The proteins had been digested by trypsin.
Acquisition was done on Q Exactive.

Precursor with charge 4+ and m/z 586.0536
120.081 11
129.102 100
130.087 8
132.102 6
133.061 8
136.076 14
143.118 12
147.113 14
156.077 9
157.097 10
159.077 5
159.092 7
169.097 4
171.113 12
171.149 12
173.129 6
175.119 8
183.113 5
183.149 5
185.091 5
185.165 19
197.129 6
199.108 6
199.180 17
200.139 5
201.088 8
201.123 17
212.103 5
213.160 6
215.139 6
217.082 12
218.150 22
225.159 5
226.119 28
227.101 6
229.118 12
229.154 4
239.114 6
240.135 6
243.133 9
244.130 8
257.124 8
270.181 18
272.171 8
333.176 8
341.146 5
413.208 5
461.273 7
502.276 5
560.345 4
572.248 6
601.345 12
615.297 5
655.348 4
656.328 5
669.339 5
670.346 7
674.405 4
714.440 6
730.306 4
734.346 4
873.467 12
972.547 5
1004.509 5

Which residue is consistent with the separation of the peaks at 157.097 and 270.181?
Observed 113.084, residue mass 113.084, matched to leucine or isoleucine (L/I).

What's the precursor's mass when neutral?
With 1.00728 as the proton mass, (m/z − 1.00728) × 4 = 2340.185 Da.

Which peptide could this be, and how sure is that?
GVIIDKDFSHPQMPSEVKDAK (confidence 99%)

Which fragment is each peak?
* 147.113 = y1+
* 218.150 = y2+
* 333.176 = y3+
* 461.273 = y4+
* 560.345 = y5+
* 873.467 = y8+
* 1004.509 = y9+
* 615.297 = y16+++
* 157.097 = b2+
* 270.181 = b3+
* 669.339 = b12++
* 670.346 = b18+++
* 130.087 = y1-NH3+
* 200.139 = y2-H2O+
* 201.123 = y2-NH3+
* 129.102 = a2+
* 185.091 = int PS
* 185.165 = int VI-CO
* 213.160 = int VI
* 217.082 = int SE
* 226.119 = int PQ
* 229.118 = int ID
* 244.130 = int DK
* 656.328 = int PSEVKD
* 120.081 = immonium F

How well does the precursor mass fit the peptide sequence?
That is an error of +2.9 ppm, since the calculated m/z is 586.0519.

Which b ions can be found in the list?
b2, b3, b12 and b18.

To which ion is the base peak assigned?
That peak, m/z 129.102, is a2+: the first 2 residues (GV), charge 1+, minus CO.

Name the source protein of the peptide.
T-complex protein 1 subunit epsilon (AA0117_g12766, A0A177D3H9, Alternaria alternata), residues 232 to 252.